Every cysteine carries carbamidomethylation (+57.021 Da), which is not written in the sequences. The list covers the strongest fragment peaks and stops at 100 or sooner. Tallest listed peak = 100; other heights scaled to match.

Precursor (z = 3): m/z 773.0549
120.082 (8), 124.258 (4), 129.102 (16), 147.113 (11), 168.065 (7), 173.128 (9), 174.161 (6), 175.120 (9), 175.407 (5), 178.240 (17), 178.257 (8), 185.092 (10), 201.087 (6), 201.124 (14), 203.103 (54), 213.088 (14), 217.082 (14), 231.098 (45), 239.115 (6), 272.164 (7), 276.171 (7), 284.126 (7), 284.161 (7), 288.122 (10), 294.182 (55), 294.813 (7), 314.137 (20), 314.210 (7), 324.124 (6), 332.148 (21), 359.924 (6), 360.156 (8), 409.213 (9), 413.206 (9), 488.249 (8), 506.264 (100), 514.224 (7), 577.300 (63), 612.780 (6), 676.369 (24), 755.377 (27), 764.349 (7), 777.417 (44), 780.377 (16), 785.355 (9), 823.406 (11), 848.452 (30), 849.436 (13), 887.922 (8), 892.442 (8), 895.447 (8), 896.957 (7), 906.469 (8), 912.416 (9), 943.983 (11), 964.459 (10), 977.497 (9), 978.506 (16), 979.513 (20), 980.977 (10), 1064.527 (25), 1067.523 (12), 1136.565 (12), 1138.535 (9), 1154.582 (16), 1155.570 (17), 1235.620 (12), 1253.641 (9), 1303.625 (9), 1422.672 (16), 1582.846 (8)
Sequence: TETVLLTHGDSVSEATVAPDFK
Est. probability: 99%
Next best: n/a
Mods: none
Elemental formula: C101H161N25O37
Share of listed intensity explained: 70%
Backbone bonds with an ion: 16 of 21
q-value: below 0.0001
Source protein: Probable GMP synthase [glutamine-hydrolyzing] (gmps-1, Q09580)
Residues: 180-201
Measured neutral mass: 2316.143 Da
Ions assigned: {"506.264": "y4", "577.300": "y5", "294.182": "y2", "203.103": "a2", "231.098": "b2", "777.417": "y7", "848.452": "y8", "1064.527": "y10", "676.369": "y6", "332.148": "b3", "314.137": "b3-18", "1154.582": "b11", "1422.672": "y14", "129.102": "y1-18", "780.377": "y15(2+)", "213.088": "b2-18", "217.082": "internal SE", "201.124": "internal TV", "1136.565": "b11-18", "1235.620": "b12-18", "943.983": "y18(2+)", "147.113": "y1", "288.122": "internal SEA", "1253.641": "b12", "413.206": "b4-18", "173.128": "internal TV-28", "409.213": "y3", "977.497": "y9", "360.156": "internal PDF", "120.082": "immonium F", "488.249": "y4-18", "906.469": "b18(2+)", "276.171": "y2-18", "314.210": "internal TVL", "272.164": "internal ATV", "284.126": "internal APD", "239.115": "internal TH", "201.087": "internal EA"}

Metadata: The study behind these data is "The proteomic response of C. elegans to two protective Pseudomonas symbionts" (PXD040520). This one is from Caenorhabditis elegans. Experimental condition: material: whole body; genotype: wild type; treatment: Escherichia coli OP50 (control); time: 12 h post L4 (young adult); medium: peptone-free medium plates. The enzyme used for digestion was trypsin. Instrument: Orbitrap Fusion Lumos; fragmentation: HCD.